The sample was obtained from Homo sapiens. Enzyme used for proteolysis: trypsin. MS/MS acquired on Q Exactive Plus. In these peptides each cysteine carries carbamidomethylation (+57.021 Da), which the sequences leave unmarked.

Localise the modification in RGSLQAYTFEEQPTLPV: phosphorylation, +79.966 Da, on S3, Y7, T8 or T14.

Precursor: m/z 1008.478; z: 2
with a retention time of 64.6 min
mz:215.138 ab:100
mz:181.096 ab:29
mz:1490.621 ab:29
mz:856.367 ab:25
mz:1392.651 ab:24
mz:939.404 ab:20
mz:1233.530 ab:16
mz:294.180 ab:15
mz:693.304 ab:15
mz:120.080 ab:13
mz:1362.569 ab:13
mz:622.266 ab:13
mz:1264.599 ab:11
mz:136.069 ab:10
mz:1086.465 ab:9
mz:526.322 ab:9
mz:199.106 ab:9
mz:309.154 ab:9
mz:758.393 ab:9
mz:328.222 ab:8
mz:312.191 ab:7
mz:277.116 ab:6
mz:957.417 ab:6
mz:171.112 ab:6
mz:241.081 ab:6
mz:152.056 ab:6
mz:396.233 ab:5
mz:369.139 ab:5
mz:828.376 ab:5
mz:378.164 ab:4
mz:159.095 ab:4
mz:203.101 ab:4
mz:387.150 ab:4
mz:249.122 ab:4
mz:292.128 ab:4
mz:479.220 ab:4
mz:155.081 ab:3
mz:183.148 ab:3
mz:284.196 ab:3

On the basis of b5 at 622.266 and b6 at 693.304, the site that fits is S3, not Y7. A modification at S3 accounts for b5 at 622.266, b6 at 693.304 and b7 at 856.367, whereas one at T8 does not. The assignment to S3 agrees with b7 at 856.367, b10 at 1233.530 and b12 at 1490.621, while the assignment to T14 does not. The modification is on S3: RGS(ph)LQAYTFEEQPTLPV.

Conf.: near certain
Annotation: 215.138 -> y2, 181.096 -> PT-H2O internal, 1490.621 -> b12, 856.367 -> b7, 1392.651 -> b12-H3PO4, 939.404 -> b8-H2O, 1233.530 -> b10, 294.180 -> PTL-H2O internal, 693.304 -> b6, 120.080 -> F immonium, 1362.569 -> b11, 622.266 -> b5, 1264.599 -> b11-H3PO4, 1086.465 -> b9-H2O, 526.322 -> y5, 199.106 -> PT internal, 758.393 -> b7-H3PO4, 328.222 -> y3, 312.191 -> PTL internal, 277.116 -> FE internal, 957.417 -> b8, 171.112 -> PT-CO internal, 396.233 -> b4-H3PO4, 369.139 -> EEQ-H2O internal, 828.376 -> a7, 378.164 -> TFE internal, 387.150 -> EEQ internal, 249.122 -> TF internal, 479.220 -> b8++